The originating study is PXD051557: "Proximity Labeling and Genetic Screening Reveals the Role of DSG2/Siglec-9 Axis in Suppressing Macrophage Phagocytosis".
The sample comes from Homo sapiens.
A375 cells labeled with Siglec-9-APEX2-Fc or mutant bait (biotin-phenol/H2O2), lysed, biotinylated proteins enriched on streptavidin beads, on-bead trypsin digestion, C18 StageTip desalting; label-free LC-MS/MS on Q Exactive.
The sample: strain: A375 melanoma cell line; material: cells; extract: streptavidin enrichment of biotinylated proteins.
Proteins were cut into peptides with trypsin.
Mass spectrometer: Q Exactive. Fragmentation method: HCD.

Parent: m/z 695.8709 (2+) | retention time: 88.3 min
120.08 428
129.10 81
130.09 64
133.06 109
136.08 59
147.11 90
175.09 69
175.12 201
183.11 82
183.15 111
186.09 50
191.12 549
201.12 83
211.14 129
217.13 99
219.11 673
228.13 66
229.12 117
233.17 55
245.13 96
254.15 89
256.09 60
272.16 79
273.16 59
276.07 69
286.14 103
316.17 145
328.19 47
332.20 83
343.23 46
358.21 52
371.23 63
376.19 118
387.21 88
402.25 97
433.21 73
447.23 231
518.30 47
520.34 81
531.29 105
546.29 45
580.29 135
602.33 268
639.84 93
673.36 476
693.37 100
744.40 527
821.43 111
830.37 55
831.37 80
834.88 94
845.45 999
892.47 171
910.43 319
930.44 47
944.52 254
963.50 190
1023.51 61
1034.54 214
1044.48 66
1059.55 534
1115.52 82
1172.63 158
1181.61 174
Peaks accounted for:
F immonium 120.08
y1 175.12
int(VT-H2O) 183.11
a2 191.12
int(VT) 201.12
b2 219.11
int(NI) 228.13
int(ID) 229.12
int(VTA-H2O) 254.15
int(VTA) 272.16
int(IDV) 328.19
b3 332.20
int(FID) 376.19
y3 402.25
b4 447.23
a5 518.30
y4 531.29
b5 546.29
y5 602.33
y6 673.36
y7 744.40
y8 845.45
y9 944.52
y10 1059.55
y11 1172.63
Plausible peptides: {"AFIDVTAAAENIR": "99%"}
Theoretical neutral mass: 1389.7252 Da
Precursor error: +1.5 ppm
Backbone bonds with an ion: 10 of 12
Taxon: Homo sapiens
Measured neutral mass: 1389.727 Da
Stretches of unproven order: A1-F2, N11-I12